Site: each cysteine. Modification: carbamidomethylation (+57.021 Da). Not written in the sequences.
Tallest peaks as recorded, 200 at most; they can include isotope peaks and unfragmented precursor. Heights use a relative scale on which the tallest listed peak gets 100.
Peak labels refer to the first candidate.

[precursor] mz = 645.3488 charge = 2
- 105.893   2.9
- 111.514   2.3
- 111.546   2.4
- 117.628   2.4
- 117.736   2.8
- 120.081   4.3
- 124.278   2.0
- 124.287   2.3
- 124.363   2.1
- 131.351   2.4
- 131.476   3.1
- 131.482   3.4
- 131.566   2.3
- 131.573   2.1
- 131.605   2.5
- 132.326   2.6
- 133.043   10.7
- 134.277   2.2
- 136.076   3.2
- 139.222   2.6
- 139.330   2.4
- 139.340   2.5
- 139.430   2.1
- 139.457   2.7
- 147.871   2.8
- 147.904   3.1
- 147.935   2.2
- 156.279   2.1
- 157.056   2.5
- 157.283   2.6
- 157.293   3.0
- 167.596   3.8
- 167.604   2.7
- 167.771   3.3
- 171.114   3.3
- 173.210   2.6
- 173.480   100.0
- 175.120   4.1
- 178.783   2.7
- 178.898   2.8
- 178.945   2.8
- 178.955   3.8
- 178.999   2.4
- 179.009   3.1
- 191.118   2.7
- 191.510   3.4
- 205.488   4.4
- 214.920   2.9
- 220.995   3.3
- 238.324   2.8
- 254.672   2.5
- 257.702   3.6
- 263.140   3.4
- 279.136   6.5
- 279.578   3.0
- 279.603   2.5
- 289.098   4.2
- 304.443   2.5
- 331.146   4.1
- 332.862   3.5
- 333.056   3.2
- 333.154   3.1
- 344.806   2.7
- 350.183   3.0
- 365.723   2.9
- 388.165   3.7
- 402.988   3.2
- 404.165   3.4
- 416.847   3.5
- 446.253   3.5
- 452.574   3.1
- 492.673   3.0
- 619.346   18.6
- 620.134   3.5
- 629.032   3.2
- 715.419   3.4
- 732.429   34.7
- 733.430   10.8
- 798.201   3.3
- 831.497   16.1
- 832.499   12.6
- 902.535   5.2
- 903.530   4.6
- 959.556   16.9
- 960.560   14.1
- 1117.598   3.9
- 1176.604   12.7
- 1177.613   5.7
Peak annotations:
175.120 → y1
619.346 → y5
732.429 → y6
831.497 → y7
902.535 → y8
959.556 → y9
1176.604 → y11
171.114 → b2
331.146 → b3
388.165 → b4
289.098 → int. CGA
133.043 → immonium C(cam)
733.430 → y6 13C
832.499 → y7 13C
903.530 → y8 13C
960.560 → y9 13C
1177.613 → y11 13C
What it could be:
* LGCGAVLTELTR | high, 99%
Mods: only the fixed ones | Elemental formula: C54H96N16O18S | Calculated mass: 1288.6809 Da | Error: +1.6 ppm | Backbone bonds with an ion: 8 of 11 | From protein: tRNA pseudouridine synthase B (truB, Q72ER4) | Taxon: Nitratidesulfovibrio vulgaris | Observed mass: 1288.683 Da | Stretches of unproven order: T8-T11

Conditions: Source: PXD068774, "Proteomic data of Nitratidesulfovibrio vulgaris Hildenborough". The sample was prepared from Nitratidesulfovibrio vulgaris str. Hildenborough. Sample details: strain: Hildenborough DSM 644; material: whole cell pellet; treatment: no sulfamethoxazole; dose: 0 µM; medium: hydrogen, acetate, sulfate; time: day 31, late stationary phase; extract: tryptic digest of crude extract. Protease used: trypsin. Note that the data were acquired on Orbitrap Fusion with HCD fragmentation.